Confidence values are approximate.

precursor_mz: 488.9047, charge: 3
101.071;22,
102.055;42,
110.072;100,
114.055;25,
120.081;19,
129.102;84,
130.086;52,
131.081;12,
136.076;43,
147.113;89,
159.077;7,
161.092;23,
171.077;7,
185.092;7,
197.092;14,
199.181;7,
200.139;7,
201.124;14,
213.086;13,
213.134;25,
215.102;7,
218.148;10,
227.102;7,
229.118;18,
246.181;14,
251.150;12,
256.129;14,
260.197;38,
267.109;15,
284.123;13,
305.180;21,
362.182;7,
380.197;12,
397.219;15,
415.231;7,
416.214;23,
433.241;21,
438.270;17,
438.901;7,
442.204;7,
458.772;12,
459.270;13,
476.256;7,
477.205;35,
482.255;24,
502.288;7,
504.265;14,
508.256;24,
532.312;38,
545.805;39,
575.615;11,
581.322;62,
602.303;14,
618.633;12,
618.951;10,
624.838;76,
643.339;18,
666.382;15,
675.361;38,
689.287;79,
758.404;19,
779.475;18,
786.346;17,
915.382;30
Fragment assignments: 147.113 (y1), 218.148 (y2), 305.180 (y3), 433.241 (y4), 532.312 (y5), 758.404 (y7), 129.102 (y1-H2O), 130.086 (y1-NH3), 200.139 (y2-H2O), 201.124 (y2-NH3), 415.231 (y4-H2O), 416.214 (y4-NH3), 643.339 (y6-H2O), 602.303 (y11-NH3^2), 477.205 (b4-H2O), 689.287 (b6-H2O), 786.346 (b7-H2O), 915.382 (b8-H2O), 102.055 (a1), 131.081 (internal-SA-CO), 159.077 (internal-SA), 185.092 (internal-PD-CO), 213.086 (internal-PD), 227.102 (internal-PE), 229.118 (internal-DL), 251.150 (internal-LH), 101.071 (imm Q), 110.072 (imm H)
Proposed peptide: EDLHPDPEVQSAK
Chance of being right: 99%
Modifications: none
Calculated mass: 1463.6892 Da
Error: +2.1 ppm
Intensity explained: 53%
Bond coverage: 6 of 12
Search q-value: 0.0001
Organism: Mus musculus
Neutral mass: 1463.692 Da
Order taken from the database: E1-D6, P7-E8

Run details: Organism of origin: Mus musculus. Sample details: strain: C57BL/10J; extract: SDS lysate, MED FASP LysC and trypsin digest. Protease for the digest: trypsin. Instrument used: Q Exactive HF. Fragmentation used: HCD.